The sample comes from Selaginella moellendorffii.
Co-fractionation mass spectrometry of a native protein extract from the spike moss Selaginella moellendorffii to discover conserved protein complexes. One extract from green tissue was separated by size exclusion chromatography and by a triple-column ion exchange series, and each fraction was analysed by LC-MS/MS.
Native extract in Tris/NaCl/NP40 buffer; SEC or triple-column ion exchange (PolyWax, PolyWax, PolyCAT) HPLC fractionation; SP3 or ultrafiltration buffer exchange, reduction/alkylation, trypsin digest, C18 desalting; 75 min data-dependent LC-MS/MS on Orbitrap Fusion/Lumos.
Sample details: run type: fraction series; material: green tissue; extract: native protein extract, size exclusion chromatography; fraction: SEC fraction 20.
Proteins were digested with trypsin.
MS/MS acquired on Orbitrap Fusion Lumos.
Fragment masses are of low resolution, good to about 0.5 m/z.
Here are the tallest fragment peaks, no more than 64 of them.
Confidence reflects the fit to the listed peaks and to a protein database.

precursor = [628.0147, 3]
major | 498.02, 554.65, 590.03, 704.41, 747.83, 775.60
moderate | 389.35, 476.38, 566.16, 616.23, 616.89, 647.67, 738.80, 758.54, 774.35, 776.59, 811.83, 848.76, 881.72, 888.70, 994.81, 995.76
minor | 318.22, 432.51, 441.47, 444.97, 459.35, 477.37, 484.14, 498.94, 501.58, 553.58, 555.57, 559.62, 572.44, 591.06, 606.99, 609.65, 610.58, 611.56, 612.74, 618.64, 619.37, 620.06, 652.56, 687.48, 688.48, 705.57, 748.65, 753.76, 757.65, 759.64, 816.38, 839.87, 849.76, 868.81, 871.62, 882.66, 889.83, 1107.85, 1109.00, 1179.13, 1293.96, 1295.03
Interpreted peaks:
y3 +GNK 318.22
y4 +A 389.35
y5 +S 476.38
y8 +ADL 775.60
y9 +L 888.70
y9++ 444.97
y10++ +L 501.58
y12++ +TQ 616.23
b5 553.58
b6 +V 652.56
b7 +T 753.76
b8 +Q 881.72
b9 +L 994.81
b9++ 498.02
b10 +L 1107.85
b10++ 554.65
b11++ +A 590.03
b12 +D 1293.96
b12++ 647.67
b14++ +LS 747.83
b16++ +AG 811.83
b17++ +N 868.81
y5-NH3 459.35
y6-NH3 572.44
y7-NH3 687.48
y8-H2O 757.65
y8-NH3 758.54
b14-H2O++ 738.80
b15-H2O++ 774.35
y5 M+1 477.37
y7-NH3 M+1 688.48
y8-NH3 M+1 759.64
y8 M+1 776.59
b8 M+1 882.66
y9 M+1 889.83
b9 M+1 995.76
b10 M+1 1109.00
b12 M+1 1295.03
Candidates, best first:
#1 VPVEQVTQLLADLSAGNK (confidence 99%)
Mods: none; Formula: C82H140N22O28; Error: +0.8 ppm; Intensity explained: 74%; Bonds covered: 13 of 17; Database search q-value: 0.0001; Protein match: glycine--tRNA ligase (SELMODRAFT_268613, D8SH68); Protein positions: 634-651